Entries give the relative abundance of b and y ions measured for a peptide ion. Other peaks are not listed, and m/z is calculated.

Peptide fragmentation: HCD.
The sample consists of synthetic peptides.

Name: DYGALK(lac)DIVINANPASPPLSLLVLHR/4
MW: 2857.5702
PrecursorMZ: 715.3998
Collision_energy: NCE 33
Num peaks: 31
175.119 18 y1
279.098 13 b2
312.178 11 y2
336.119 23 b3
382.245 3 y10+++
407.156 14 b4
425.262 19 y3
467.286 6 y13+++
520.240 9 b5
524.271 9 b9++
524.330 23 y4
524.337 23 y9++
572.864 100 y10++
616.380 20 y11++
637.414 13 y5
651.898 3 y12++
700.425 27 y13++
720.356 10 b6
750.498 6 y6
757.446 4 y14++
835.383 14 b7
837.531 15 y7
948.467 17 b8
950.615 7 y8
1047.536 15 b9
1047.667 31 y9
1144.720 51 y10
1160.620 3 b10
1231.752 23 y11
1345.700 3 b12
1399.842 9 y13

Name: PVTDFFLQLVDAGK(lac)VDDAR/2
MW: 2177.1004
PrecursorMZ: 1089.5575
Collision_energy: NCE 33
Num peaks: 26
175.119 35 y1
197.128 46 b2
246.156 100 y2
298.176 28 b3
361.183 35 y3
413.203 80 b4
476.210 12 y4
560.271 32 b5
575.278 9 y5
707.340 22 b6
775.394 9 y6
820.424 14 b7
832.416 25 y7
903.453 94 y8
948.483 6 b8
991.497 7 y17++
1018.480 66 y9
1061.567 6 b9
1117.548 66 y10
1230.632 76 y11
1358.691 54 y12
1471.775 53 y13
1618.844 27 y14
1765.912 8 y15
1880.939 5 y16
1981.987 6 y17

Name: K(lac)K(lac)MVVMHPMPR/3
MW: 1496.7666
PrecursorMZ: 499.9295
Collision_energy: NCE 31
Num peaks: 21
175.119 11 y1
201.123 1 b2++
250.636 2 y4++
319.166 8 y5++
401.239 2 b2
431.232 2 b6++
434.220 3 y7++
483.754 1 y8++
500.265 100 y4
532.280 6 b3
549.274 8 y9++
613.808 1 b9++
631.348 5 b4
637.324 5 y5
649.333 2 y10++
730.417 3 b5
768.364 7 y6
861.457 2 b6
867.433 3 y7
966.501 4 y8
1097.542 1 y9

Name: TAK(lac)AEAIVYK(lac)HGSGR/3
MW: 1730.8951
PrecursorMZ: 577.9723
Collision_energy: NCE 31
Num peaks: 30
173.092 90 b2
175.119 40 y1
187.108 1 b3++
232.140 17 y2
257.130 34 y5++
319.172 19 y3
357.188 2 y6++
373.208 100 b3
376.194 61 y4
438.720 20 y7++
444.245 13 b4
488.254 58 y8++
513.253 88 y5
544.796 24 y9++
573.288 1 b5
580.315 49 y10++
610.332 11 b10++
644.325 10 b6
644.836 42 y11++
678.862 5 b11++
680.354 80 y12++
713.369 45 y6
757.409 16 b7
780.412 31 y13++
876.432 92 y7
975.501 87 y8
1088.585 7 y9
1159.622 15 y10
1288.664 17 y11
1359.702 5 y12

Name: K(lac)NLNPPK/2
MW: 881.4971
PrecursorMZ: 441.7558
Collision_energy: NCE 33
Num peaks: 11
147.113 14 y1
228.134 11 y4++
244.166 39 y2
315.166 28 b2
341.218 100 y3
428.250 13 b3
455.261 9 y4
542.293 8 b4
568.345 9 y5
639.346 2 b5
682.388 17 y6

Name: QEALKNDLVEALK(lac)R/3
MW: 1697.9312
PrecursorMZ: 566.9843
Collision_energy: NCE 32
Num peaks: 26
175.119 55 y1
244.663 4 y3++
258.108 8 b2
329.146 5 b3
375.235 20 y2
400.201 12 b7++
442.230 4 b4
456.743 1 b8++
488.319 23 y3
508.293 2 y8++
559.356 34 y4
565.314 1 y9++
570.325 2 b5
606.317 1 b11++
629.362 4 y10++
662.859 2 b12++
684.367 1 b6
688.399 100 y5
721.422 2 y12++
787.467 35 y6
799.394 5 b7
900.551 1 y7
912.479 7 b8
1011.547 3 b9
1015.578 1 y8
1129.621 10 y9

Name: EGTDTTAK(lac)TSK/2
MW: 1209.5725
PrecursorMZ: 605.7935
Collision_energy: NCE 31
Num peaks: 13
147.113 46 y1
187.071 12 b2
234.145 23 y2
288.119 16 b3
335.193 39 y3
404.724 5 y7++
504.194 3 b5
535.309 57 y4
707.393 100 y6
808.441 62 y7
923.468 44 y8
1024.516 32 y9
1081.537 4 y10